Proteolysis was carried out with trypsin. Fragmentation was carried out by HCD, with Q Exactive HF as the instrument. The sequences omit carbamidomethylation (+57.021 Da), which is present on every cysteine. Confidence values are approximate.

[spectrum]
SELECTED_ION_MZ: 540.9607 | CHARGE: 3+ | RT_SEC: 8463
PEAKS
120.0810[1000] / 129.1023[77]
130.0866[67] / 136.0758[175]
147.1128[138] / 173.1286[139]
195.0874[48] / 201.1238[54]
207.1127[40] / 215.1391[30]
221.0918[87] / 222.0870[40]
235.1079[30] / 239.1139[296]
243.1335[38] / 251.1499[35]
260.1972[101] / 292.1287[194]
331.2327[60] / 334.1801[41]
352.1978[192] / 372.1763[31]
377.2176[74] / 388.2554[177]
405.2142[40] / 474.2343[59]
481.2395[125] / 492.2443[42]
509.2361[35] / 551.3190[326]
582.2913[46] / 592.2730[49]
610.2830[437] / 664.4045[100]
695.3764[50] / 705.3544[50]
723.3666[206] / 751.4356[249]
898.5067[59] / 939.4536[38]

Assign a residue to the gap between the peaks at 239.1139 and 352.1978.
The gap amounts to 113.0839; the matching residue is leucine or isoleucine (L/I) at residue mass 113.0841.

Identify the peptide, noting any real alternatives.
{"THLEEIFSIYGAIK": "99%"}

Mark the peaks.
120.0810 immonium F | 129.1023 y1-18 | 130.0866 y1-17 | 136.0758 immonium Y | 147.1128 y1 | 173.1286 int(SI-28) | 201.1238 int(SI) | 207.1127 int(FS-28) | 215.1391 int(LE-28) | 221.0918 int(YG) | 235.1079 int(FS) | 239.1139 b2 | 243.1335 int(LE) | 251.1499 int(HL) | 260.1972 y2 | 292.1287 int(YGA) | 331.2327 y3 | 352.1978 b3 | 372.1763 int(LEE) | 388.2554 y4 | 405.2142 int(IYGA) | 481.2395 b4 | 509.2361 int(HLEE) | 551.3190 y5 | 582.2913 a5 | 592.2730 b5-18 | 610.2830 b5 | 664.4045 y6 | 695.3764 a6 | 705.3544 b6-18 | 723.3666 b6 | 751.4356 y7 | 898.5067 y8 | 939.4536 b8-18

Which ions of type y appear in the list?
y1, y2, y3, y4, y5, y6, y7 and y8.